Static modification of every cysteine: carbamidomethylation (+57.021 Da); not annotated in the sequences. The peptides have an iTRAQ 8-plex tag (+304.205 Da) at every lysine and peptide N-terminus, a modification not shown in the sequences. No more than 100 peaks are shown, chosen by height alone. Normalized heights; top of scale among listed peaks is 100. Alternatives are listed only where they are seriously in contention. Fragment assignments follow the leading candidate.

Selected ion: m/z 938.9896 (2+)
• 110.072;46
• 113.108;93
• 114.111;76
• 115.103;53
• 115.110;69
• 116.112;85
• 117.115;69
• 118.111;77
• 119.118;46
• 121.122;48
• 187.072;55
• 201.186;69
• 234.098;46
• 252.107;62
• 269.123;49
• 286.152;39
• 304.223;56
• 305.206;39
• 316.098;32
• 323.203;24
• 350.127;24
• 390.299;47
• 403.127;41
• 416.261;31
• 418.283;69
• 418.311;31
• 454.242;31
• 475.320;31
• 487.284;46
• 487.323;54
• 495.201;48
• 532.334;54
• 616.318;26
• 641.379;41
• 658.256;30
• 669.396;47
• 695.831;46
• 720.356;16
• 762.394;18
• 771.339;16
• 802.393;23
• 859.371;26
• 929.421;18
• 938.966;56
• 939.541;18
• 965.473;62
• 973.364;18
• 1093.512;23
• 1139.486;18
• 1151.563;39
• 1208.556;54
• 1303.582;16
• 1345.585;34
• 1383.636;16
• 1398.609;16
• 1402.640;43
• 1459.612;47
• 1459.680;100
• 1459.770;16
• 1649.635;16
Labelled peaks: 416.261 = y3 +LQR; 802.393 = y7; 965.473 = y8 +Y; 1208.556 = y11 +GGE; 1402.640 = y13 +GH; 1459.680 = y14 +G; 475.320 = b2 +IG; 532.334 = b3 +G; 669.396 = b4 +H; 695.831 = b11++; 286.152 = y2-NH3; 390.299 = a1; 252.107 = internal GGH; 110.072 = immonium H; 113.108 = tag reporter; 114.111 = tag reporter; 115.103 = tag reporter; 115.110 = tag reporter; 116.112 = tag reporter; 117.115 = tag reporter; 118.111 = tag reporter; 119.118 = tag reporter; 121.122 = tag reporter
ID: IGGHGGEYGEEALQR - high
Modifications: only the fixed ones; Formula: C73[13C]7H125N24[15N]O27; Mass error: +14.1 ppm; Matched intensity: 51%; Bonds covered: 8 of 14; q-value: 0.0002; Observed mass: 1875.965 Da; Order not shown by the fragments: G5-E7, G9-E11, L13-R15

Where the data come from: Sample: Rattus norvegicus. Experimental condition: strain: Sprague-Dawley; material: whole brain tissue; time: 24 h after surgery; mixed groups: cecal ligation and puncture sepsis and sham surgery. The enzyme used for digestion was trypsin. For these measurements the instrument was TripleTOF 5600.